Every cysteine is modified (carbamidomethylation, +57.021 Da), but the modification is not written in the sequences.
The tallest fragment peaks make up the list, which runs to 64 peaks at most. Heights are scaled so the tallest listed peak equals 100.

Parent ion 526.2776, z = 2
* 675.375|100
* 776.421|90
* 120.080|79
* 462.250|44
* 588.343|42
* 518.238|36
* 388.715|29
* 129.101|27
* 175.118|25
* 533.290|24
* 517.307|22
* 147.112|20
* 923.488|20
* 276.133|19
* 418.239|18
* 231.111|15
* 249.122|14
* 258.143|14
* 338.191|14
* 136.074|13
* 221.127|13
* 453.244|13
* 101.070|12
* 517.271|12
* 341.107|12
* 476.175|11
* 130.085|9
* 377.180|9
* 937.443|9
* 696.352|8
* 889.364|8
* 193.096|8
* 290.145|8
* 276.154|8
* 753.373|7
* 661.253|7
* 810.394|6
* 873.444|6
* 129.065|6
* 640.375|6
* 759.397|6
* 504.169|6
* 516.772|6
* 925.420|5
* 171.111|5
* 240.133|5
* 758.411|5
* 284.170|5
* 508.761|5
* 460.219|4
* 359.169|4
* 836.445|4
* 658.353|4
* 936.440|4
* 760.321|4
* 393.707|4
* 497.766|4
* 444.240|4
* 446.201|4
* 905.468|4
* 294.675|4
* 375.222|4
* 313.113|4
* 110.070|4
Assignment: GAFTSAVKDR
Certainty: 99%
Other candidates: n/a
PTMs: none
Chemical formula: C45H74N14O15
Calculated monoisotopic mass: 1050.5458 Da
Bond coverage: 9 of 9
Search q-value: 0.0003
Protein: Two component, sigma54 specific, transcriptional regulator, Fis family (Fjoh_5047, A5F9S0)
Location: 216-225
Protein's organism: Flavobacterium johnsoniae
Observed mass: 1050.541 Da
Order not fixed by the main ion series: none
Marked peaks:
y6: 675.375
y7: 776.421
Imm-F: 120.080
y8 2+: 462.250
y5: 588.343
y7 2+: 388.715
y1: 175.118
y4: 517.307
y8: 923.488
b3: 276.133
y3: 418.239
FT-H2O internal: 231.111
FT internal: 249.122
SAV internal: 258.143
y6 2+: 338.191
FT-CO internal: 221.127
y8-H2O 2+: 453.244
a2: 101.070
prec-H2O 2+: 517.271
b4: 377.180
y2: 290.145
b2: 129.065
y7-NH3: 759.397
AV internal: 171.111
SAV-H2O internal: 240.133
y7-H2O: 758.411
b4-H2O: 359.169
y6-NH3: 658.353
y9 2+: 497.766
b5-H2O: 446.201
y5 2+: 294.675

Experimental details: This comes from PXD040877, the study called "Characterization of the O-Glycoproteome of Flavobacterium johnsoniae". Sampled organism(s): Flavobacterium johnsoniae UW101. Experimental condition: strain: UW101; material: soluble fraction; extract: SDS-PAGE gel bands, trypsin digest. Peptides were generated by digestion with trypsin. Data were collected on Orbitrap Fusion Lumos.